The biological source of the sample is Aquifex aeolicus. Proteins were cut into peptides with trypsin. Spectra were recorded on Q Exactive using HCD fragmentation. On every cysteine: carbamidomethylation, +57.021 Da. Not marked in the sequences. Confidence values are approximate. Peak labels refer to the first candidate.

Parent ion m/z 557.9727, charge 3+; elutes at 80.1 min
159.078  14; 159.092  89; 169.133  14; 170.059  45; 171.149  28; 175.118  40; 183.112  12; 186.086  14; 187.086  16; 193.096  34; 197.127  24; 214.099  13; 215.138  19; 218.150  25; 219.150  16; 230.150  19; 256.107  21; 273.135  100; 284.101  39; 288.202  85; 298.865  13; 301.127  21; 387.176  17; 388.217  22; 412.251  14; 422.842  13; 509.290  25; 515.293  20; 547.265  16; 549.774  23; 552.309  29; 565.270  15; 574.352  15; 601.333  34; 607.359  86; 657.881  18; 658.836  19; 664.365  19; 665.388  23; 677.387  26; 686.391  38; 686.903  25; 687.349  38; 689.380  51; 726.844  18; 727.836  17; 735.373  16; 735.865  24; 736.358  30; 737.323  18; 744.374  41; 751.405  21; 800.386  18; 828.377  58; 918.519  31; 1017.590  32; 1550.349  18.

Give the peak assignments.
y2+ +AK 218.150; y6+ 574.352; y7+ +D 689.380; y9+ +TK 918.519; y10+ +V 1017.590; y10++ 509.290; y12++ +PV 607.359; y13++ +T 657.881; y14++ +G 686.391; b2+ +NW 301.127; b10++ 549.774; y14-H2O++ 677.387; b2-NH3+ 284.101; a2+ 273.135; imm(W) 159.092

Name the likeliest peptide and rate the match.
NWGTPVVTKDGVTVAK - 99%

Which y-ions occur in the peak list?
y2, y6, y7, y9, y10, y12, y13 and y14.

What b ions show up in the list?
b2 and b10.